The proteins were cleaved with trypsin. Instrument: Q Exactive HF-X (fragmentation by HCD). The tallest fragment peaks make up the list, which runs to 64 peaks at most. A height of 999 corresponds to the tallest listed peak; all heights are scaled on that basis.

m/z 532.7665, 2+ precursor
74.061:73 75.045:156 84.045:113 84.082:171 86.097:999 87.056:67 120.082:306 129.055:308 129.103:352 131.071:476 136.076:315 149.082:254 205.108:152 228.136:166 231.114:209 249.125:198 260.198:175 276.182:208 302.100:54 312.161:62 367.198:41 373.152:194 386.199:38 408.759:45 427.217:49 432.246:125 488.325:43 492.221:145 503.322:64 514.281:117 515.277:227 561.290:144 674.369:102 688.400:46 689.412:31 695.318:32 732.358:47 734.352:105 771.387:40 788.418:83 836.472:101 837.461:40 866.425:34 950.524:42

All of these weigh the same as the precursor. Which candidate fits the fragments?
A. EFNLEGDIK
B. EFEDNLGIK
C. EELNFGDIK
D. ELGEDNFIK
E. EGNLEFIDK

Choice A, EFNLEGDIK.

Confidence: 99%
Explained peaks:
86.10  imm L/I
129.10  y1-H2O
120.08  imm F
249.13  a2
373.15  b3-H2O
260.20  y2
84.08  imm K-NH3
561.29  y5
432.25  y4
84.05  imm E-H2O
674.37  y6
788.42  y7
87.06  imm N
302.10  int EGD
771.39  y7-NH3
386.20  y7-NH3^2